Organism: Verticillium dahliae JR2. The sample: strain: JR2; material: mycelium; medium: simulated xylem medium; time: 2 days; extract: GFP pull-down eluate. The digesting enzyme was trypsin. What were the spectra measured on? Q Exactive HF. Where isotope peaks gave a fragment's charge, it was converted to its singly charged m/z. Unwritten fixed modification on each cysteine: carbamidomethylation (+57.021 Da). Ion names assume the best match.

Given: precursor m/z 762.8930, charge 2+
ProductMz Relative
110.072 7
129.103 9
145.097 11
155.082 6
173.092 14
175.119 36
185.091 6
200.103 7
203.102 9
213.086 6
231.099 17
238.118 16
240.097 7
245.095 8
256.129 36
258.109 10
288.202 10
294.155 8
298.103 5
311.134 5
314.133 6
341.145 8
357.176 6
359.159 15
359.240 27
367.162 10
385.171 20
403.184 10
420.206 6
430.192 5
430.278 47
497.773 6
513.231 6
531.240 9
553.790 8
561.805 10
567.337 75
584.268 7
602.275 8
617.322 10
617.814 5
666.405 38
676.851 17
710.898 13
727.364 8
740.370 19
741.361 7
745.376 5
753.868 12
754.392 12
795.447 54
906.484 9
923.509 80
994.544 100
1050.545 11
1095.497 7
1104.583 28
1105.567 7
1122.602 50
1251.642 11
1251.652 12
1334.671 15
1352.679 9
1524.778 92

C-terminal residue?
Residue: arginine (R).

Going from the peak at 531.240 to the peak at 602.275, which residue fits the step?
The residue matching the gap of 71.035 is alanine (A), residue mass 71.037.

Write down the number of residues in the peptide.
14 amino acid residues.

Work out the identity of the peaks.
110.07 is immonium H; 145.10 is a2; 155.08 is b2-H2O; 173.09 is b2; 175.12 is y1; 185.09 is internal TT-H2O; 200.10 is internal QA; 203.10 is internal TT; 213.09 is internal TE-H2O; 231.10 is internal TE; 240.10 is internal EQ-H2O; 256.13 is b3-H2O; 258.11 is internal EQ; 288.20 is y2; 341.15 is internal TEQ-H2O; 357.18 is internal QEV; 359.16 is internal TEQ; 359.24 is y3; 385.17 is b4-H2O; 403.18 is b4; 430.19 is internal TEQA; 430.28 is y4; 497.77 is y9++; 513.23 is b5-H2O; 531.24 is b5; 561.81 is y10++; 567.34 is y5; 584.27 is b6-H2O; 602.28 is b6; 617.32 is y11-H2O++; 617.81 is y11-NH3++; 666.41 is y6; 676.85 is y12++; 795.45 is y7; 906.48 is y8-NH3; 923.51 is y8; 994.54 is y9; 1095.50 is b10; 1104.58 is y10-H2O; 1105.57 is y10-NH3; 1122.60 is y10; 1251.64 is y11; 1334.67 is y12-H2O; 1352.68 is y12; 1524.78 is parent

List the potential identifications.
ATTEQAQEVHAAIR - firm

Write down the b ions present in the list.
b2, b4, b5, b6 and b10.

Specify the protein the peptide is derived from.
Triosephosphate isomerase (BJF96_g1677, A0A2J8EY50), residues 175 to 188.

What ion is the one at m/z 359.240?
Assignment for m/z 359.240: y3, i.e. the last 3 residues (AIR), charge 1+.